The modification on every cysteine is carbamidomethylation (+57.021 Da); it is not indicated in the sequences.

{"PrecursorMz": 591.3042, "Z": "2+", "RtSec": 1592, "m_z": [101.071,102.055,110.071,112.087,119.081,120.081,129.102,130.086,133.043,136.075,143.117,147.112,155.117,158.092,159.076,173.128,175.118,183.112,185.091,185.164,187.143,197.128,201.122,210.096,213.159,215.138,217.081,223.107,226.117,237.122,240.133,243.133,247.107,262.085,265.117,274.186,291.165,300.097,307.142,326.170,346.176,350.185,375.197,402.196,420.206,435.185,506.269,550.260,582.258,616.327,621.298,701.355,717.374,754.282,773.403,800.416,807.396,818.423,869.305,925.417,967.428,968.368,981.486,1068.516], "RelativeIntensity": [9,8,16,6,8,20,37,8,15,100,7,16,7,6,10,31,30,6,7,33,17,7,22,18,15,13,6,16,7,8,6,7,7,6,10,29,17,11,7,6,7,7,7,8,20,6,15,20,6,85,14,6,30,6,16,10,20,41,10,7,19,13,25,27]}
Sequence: LSYTTPVEGSK
ID confidence: 99%
Not ruled out: -
Mods: none | Chemical formula: C52H84N12O19 | Intensity explained: 52% | Neutral mass: 1180.594 Da | Specificity: one end was not made by the enzyme | Order not shown by the fragments: P6-V7, G9-S10
Fragment annotation: y1 +K = 147.112, y3 +GS = 291.165, y4 +E = 420.206, y6 +PV = 616.327, y7 +T = 717.374, y8 +T = 818.423, y9 +Y = 981.486, y10 +S = 1068.516, b2 +LS = 201.122, y1-H2O = 129.102, y1-NH3 = 130.086, y4-H2O = 402.196, y7-H2O++ = 350.185, y8-H2O = 800.416, b2-H2O = 183.112, b3-H2O = 346.176, a2 = 173.128, PV internal = 197.128, YT-CO internal = 237.122, YT-H2O internal = 247.107, YT internal = 265.117, PVE internal = 326.170, imm E = 102.055, imm Y = 136.075

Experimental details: Taxon: Actinia fragacea. Recorded for this sample: extract: SDT buffer protein extract, trypsin digest. Digested with trypsin. Instrument: Q Exactive HF, HCD.